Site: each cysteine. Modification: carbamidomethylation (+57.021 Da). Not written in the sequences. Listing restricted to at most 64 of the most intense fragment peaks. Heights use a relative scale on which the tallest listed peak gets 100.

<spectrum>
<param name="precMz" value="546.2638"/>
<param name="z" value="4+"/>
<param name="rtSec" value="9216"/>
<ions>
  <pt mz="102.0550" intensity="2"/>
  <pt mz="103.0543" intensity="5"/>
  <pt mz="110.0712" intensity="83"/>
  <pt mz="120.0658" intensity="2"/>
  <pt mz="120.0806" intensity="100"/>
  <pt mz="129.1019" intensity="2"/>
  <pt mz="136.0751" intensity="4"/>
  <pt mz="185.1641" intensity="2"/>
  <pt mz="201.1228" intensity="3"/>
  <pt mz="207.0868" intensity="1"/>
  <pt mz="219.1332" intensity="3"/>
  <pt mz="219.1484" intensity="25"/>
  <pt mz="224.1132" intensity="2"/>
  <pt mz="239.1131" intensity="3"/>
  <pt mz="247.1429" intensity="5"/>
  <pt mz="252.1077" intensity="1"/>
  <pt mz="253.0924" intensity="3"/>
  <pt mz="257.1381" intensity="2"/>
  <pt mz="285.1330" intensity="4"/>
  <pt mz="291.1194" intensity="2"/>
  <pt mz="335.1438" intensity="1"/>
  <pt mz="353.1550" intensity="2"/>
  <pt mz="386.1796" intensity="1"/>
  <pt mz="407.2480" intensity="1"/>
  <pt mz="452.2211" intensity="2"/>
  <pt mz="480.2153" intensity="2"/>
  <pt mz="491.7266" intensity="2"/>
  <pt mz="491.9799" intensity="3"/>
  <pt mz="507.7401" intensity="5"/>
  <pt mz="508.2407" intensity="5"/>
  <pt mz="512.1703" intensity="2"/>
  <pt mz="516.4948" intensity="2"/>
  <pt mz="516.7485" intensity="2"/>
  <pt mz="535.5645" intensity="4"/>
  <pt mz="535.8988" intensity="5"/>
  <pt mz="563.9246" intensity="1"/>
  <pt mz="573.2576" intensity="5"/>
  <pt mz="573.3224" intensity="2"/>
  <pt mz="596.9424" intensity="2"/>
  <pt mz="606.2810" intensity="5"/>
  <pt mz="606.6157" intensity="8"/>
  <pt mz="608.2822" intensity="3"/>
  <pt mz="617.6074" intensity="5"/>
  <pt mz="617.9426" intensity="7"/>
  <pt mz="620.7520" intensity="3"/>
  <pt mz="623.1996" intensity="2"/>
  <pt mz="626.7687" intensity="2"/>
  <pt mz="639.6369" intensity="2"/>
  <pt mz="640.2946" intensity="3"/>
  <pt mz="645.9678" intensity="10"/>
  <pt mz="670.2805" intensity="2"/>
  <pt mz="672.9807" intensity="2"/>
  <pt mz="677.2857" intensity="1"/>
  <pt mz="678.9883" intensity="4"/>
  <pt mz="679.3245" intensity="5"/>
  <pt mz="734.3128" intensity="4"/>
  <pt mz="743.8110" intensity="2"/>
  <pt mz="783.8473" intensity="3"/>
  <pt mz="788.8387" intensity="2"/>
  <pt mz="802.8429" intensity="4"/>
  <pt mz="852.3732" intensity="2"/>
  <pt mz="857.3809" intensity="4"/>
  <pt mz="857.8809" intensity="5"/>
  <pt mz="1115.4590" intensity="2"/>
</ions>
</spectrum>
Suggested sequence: FVNTHFTQGSDHDINHLVT 90%
Elemental formula: C96H140N28O31; Calculated mass: 2181.0239 Da; Share of listed intensity explained: 76%; Protein: BMA-NDUF-6 (bma-nduf-6, A0A0K0JAM3); Location: 117-135; Residues the ladder does not order: N3-G9, S10-D13, I14-N15
Marked peaks: 102.0550 (y(1)-H2O); 110.0712 (Imm-H); 120.0658 (y(1)); 120.0806 (Imm-F); 201.1228 (y(2)-H2O); 219.1332 (y(2)); 219.1484 (a(2)); 224.1132 (int NH-CO); 239.1131 (int TH); 247.1429 (b(2)); 252.1077 (int NH); 253.0924 (int DH); 257.1381 (int HF-CO); 285.1330 (int HF); 335.1438 (int NTH-H2O); 353.1550 (int NTH); 386.1796 (int THF); 452.2211 (int VNTH); 480.2153 (int HDIN); 507.7401 (b(9)-H2O++); 508.2407 (b(9)-NH3++); 516.7485 (b(9)++); 617.6074 (b(16)+++); 617.9426 (b(16)+++ M+1); 645.9678 (y(17)+++); 678.9883 (y(18)+++); 679.3245 (y(18)+++ M+1); 743.8110 (b(13)++); 857.3809 (b(15)++); 857.8809 (b(15)++ M+1)

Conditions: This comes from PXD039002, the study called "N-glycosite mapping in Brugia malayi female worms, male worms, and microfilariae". Sample origin: Brugia malayi. Recorded for this sample: material: whole worms; time: adult male; treatment: PNGase F deglycosylation in 18O water; extract: total tryptic peptides (no enrichment). Enzyme used for proteolysis: trypsin. Measured on Q Exactive.